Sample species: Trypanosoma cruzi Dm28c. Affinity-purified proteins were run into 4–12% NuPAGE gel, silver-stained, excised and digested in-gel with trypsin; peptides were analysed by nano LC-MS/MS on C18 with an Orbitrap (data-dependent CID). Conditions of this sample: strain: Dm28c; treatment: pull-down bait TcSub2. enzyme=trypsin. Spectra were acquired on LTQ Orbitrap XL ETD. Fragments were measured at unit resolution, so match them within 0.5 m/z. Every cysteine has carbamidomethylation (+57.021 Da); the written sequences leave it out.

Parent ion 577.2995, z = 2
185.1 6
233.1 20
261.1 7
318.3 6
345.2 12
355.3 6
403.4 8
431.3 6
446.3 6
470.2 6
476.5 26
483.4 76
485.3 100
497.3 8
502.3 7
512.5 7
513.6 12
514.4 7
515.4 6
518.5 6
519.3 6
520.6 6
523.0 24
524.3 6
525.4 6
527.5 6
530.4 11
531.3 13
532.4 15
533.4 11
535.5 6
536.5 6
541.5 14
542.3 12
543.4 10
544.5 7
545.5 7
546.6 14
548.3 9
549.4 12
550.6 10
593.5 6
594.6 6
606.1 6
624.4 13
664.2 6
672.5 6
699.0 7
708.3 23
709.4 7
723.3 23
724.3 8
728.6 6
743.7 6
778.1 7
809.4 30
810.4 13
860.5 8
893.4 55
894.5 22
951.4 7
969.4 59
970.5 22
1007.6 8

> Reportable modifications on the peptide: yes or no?
No, none.

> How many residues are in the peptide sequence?
10 residues in total.

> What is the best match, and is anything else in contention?
  AICTDFSLVK, confident

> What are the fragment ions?
y8²⁺ 485.3, y8 969.4, y7 809.4, b6 708.3, y8+i 970.5, y7+i 810.4, b3 345.2, b9 1007.6, y8-H2O 951.4, b6+i 709.4, b2 185.1